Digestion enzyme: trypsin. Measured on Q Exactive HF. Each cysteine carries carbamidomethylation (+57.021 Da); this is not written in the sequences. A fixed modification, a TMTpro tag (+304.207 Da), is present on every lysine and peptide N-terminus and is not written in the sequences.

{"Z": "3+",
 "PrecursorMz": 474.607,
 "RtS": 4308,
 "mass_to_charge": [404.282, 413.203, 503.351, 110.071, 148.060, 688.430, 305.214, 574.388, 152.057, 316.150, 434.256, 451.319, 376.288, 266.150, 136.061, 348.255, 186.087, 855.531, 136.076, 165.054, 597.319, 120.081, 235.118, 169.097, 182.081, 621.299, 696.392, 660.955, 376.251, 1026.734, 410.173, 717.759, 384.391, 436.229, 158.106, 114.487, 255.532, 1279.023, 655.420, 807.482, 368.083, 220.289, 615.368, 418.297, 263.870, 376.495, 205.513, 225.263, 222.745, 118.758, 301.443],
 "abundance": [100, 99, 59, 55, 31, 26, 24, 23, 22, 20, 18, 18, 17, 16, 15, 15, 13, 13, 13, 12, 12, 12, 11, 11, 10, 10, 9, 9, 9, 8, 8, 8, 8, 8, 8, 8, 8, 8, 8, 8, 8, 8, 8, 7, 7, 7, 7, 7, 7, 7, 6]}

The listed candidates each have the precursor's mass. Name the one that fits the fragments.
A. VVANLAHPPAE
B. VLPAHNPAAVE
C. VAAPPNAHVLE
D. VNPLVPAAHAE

Answer A: VVANLAHPPAE. b and y ions matched to peaks: 8 for A, 2 for B, 2 for C and 3 for D.

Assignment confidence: high
Matched peaks: y1 at 148.06 | y3 at 316.15 | y4 at 413.20 | y6 at 621.30 | b1 at 404.28 | b2 at 503.35 | b3 at 574.39 | b4 at 688.43 | b6-17 at 855.53 | a1 at 376.29 | int. PA at 169.10 | int. AN at 186.09 | int. HP at 235.12 | int. PPA at 266.15 | int. NLAH at 436.23 | Imm-H at 110.07 | whole tag at 305.21